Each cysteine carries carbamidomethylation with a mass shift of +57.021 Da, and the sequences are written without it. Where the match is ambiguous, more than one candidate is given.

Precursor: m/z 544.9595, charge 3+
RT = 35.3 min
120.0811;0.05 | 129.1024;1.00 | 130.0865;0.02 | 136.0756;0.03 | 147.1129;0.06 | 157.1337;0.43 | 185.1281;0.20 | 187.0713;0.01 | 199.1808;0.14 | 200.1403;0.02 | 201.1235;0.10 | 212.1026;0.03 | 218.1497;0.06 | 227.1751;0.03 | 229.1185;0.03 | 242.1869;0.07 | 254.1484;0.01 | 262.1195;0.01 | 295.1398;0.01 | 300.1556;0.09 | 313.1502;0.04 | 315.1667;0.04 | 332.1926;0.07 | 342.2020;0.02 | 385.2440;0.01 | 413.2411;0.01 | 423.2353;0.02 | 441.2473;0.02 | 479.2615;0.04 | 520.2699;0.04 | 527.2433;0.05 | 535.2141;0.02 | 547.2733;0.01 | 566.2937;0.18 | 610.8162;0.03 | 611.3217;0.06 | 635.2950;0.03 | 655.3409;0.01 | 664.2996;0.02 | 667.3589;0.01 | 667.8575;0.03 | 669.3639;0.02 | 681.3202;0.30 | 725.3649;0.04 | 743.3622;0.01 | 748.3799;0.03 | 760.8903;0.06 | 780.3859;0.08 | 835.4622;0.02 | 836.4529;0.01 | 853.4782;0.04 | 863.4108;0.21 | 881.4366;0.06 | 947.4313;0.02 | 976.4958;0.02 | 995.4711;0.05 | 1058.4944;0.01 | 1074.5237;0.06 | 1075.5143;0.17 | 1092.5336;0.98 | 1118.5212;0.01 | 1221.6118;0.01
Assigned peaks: y1+ (147.1129); y2+ (218.1497); y3+ (332.1926); y4+ (479.2615); y5+ (566.2937); y6+ (681.3202); y7+ (780.3859); y8+ (881.4366); y9+ (995.4711); y10+ (1092.5336); y11++ (610.8162); y12++ (667.3589); b2+ (185.1281); b3+ (300.1556); b4+ (413.2411); b8+ (853.4782); y1-H2O+ (129.1024); y1-NH3+ (130.0865); y2-H2O+ (200.1403); y2-NH3+ (201.1235); y3-NH3+ (315.1667); y6-NH3+ (664.2996); y10-H2O+ (1074.5237); y10-NH3+ (1075.5143); b8-H2O+ (835.4622); b8-NH3+ (836.4529); a2+ (157.1337); a4+ (385.2440); AD internal (187.0713); PN internal (212.1026); DI internal (229.1185); IK internal (242.1869); FN internal (262.1195); PNT-H2O internal (295.1398); PNT internal (313.1502); KPNT internal (441.2473); PNTVD internal (527.2433); imm. F (120.0811)
Possible sequences:
  LADIKPNTVDSFNAK - secure, 99%
Calculated mass: 1631.8519 Da
Intensity explained: 83%
Bond coverage: 13 of 14
Protein: NIPSNAP domain-containing protein (SMACR_09107, A0A8S8ZKG7)
Position in protein: 37-51
Protein's organism: Sordaria macrospora
Precursor neutral mass: 1631.857 Da
Cleavage: one end was not made by the enzyme

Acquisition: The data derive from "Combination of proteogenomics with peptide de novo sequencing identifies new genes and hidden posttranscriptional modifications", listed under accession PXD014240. Source organism: Sordaria macrospora. Recorded for this sample: strain: R19027 (wild type); genotype: wild type; genome: PRJNA391581; material: mycelium; time: 7 days; medium: BMM liquid medium; method: trypsin digestion, pH 8. Proteins were subjected to digestion with trypsin.